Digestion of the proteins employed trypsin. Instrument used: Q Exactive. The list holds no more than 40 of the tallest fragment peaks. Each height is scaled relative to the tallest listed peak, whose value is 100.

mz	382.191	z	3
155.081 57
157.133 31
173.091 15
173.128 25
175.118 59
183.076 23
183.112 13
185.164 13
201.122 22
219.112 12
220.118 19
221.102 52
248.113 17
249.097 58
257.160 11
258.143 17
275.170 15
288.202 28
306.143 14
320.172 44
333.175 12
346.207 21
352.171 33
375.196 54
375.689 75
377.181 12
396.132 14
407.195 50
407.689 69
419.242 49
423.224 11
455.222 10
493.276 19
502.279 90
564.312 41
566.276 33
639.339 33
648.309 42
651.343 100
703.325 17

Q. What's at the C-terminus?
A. Arginine [R].

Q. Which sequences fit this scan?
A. EAIQHM(ox)MIR
Reliability: very likely, 95%
Not ruled out: none in contention

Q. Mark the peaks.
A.
502.28 y4-CH4SO
407.69 y6-NH3++
175.12 y1
419.24 y3
320.17 y5-CH4SO++
566.28 y4
639.34 y5-CH4SO
352.17 y5++
288.20 y2
183.08 b2-H2O
173.09 a2

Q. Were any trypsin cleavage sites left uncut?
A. Missed cleavages: none.

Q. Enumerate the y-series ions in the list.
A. y1, y2, y3, y4 and y5.